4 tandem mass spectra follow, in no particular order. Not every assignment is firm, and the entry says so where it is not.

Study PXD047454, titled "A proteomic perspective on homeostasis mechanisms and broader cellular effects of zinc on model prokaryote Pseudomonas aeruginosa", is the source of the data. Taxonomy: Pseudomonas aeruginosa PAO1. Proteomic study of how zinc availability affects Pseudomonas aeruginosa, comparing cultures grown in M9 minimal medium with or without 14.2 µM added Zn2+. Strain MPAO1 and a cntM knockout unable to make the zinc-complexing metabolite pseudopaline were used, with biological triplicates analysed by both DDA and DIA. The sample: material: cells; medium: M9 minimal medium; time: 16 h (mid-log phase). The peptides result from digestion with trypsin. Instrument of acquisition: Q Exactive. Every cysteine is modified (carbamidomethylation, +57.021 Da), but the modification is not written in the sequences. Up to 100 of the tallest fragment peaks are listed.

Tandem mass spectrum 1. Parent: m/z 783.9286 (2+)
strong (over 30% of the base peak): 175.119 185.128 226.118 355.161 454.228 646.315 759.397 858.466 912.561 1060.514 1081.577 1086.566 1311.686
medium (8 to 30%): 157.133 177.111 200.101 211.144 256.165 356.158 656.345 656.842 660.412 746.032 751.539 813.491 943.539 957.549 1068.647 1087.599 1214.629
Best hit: ALAPQEVVLGADVER
Confidence: very strong, 99%
Error: +0.8 ppm
Bonds covered: 8 of 14
Protein: Resistance-Nodulation-Cell Division (RND) divalent metal cation efflux membrane fusion protein CzcB (czcB, Q9I0W1)
Residues whose order the peaks leave open: A1-L2, E6-V7, G10-E14
Peak labels: a2 = 157.133, y1 = 175.119, b2 = 185.128, internal PQ = 226.118, b3 = 256.165, internal PQE = 355.161, internal PQEV = 454.228, y6 = 646.315, y12++ = 656.345, y12++ isotope = 656.842, y7 = 759.397, y8 = 858.466, y10 = 1086.566, y11 = 1214.629, y12 = 1311.686

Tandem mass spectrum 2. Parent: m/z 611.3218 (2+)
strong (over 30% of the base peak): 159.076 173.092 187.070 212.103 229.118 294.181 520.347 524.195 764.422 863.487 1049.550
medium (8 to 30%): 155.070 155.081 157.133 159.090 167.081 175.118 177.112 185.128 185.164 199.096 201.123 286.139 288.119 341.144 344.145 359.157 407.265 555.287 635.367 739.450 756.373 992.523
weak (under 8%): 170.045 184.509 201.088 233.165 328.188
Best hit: ATGEVEDLLFK
Confidence: very strong, 99%
Error: +0.1 ppm
Bonds covered: 8 of 10
Protein: Resistance-Nodulation-Cell Division (RND) divalent metal cation efflux membrane fusion protein CzcB (czcB, Q9I0W1)
Residues whose order the peaks leave open: A1-T2, F10-K11
Peak labels: b2-H2O = 155.081, internal TG = 159.076, b2 = 173.092, internal GE = 187.070, internal EV-CO = 201.123, b3-H2O = 212.103, internal EV = 229.118, internal GEV = 286.139, internal TGE = 288.119, y2 = 294.181, b4-H2O = 341.144, internal VED = 344.145, b4 = 359.157, y3 = 407.265, y4 = 520.347, y5 = 635.367, y6 = 764.422, y7 = 863.487, y8 = 992.523, y9 = 1049.550

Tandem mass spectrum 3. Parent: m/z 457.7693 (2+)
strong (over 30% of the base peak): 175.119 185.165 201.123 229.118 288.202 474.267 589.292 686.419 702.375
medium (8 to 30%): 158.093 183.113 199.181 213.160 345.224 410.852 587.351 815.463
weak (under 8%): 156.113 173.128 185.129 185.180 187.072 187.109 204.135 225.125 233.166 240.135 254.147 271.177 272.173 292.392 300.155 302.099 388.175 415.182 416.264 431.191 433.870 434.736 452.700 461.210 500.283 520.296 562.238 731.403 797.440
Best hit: VEVLEGLR
Confidence: moderate, 80%
Competing matches: VLLDADLR (very weak, 20%)
More than one sequence is compatible with the scan.
Peak labels for the leading candidate: y1-NH3 = 158.093, y1 = 175.119, internal VL-CO = 185.165, internal EG = 187.072, a2 = 201.123, internal VL = 213.160, b2 = 229.118, y2-NH3 = 271.177, y2 = 288.202, internal LEG = 300.155, y3 = 345.224, y4 = 474.267, y5 = 587.351, y6 = 686.419, y7 = 815.463

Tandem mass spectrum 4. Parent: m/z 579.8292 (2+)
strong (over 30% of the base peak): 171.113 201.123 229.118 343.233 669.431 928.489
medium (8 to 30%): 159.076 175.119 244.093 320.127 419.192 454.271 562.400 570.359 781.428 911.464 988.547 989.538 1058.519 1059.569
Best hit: VADGFVVQPVK
Confidence: very strong, 99%
Error: -0.5 ppm
Bonds covered: 5 of 10
Protein: Resistance-Nodulation-Cell Division (RND) divalent metal cation efflux membrane fusion protein CzcB (czcB, Q9I0W1)
Residues whose order the peaks leave open: D3-F5, V7-Q8, P9-K11
Peak labels: b2 = 171.113, internal ADG = 244.093, internal DGF = 320.127, y3 = 343.233, internal DGFV = 419.192, y4-NH3 = 454.271, y5 = 570.359, y6 = 669.431, y9 = 988.547, y10 = 1059.569